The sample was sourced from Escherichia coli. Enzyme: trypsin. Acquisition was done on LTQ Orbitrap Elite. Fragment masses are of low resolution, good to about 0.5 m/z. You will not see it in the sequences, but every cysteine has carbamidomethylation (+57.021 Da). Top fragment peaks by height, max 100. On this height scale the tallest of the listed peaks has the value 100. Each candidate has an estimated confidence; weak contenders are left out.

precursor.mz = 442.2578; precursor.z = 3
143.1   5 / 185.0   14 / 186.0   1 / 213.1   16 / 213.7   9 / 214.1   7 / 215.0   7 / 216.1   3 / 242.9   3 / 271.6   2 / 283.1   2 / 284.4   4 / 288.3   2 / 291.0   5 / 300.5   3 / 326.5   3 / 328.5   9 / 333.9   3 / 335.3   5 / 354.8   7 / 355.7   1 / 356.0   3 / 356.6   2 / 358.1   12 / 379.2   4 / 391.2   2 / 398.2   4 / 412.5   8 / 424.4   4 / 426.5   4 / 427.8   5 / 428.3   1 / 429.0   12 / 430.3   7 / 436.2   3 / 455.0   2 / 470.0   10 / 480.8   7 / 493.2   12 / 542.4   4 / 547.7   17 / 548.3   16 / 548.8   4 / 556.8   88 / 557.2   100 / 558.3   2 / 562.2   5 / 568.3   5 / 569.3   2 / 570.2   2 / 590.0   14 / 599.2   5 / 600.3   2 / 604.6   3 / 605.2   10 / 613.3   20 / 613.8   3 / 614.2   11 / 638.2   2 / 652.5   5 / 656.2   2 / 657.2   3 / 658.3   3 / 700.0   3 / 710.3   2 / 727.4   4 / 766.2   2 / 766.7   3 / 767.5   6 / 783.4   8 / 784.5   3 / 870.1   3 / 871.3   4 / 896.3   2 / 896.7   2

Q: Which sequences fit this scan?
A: ELIAEVAPQRAK (prob. 0.95)

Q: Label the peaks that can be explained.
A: 599.2 -> y5, 328.5 -> b6^2+, 412.5 -> b8^2+, 590.0 -> b11^2+, 600.3 -> y5 iso1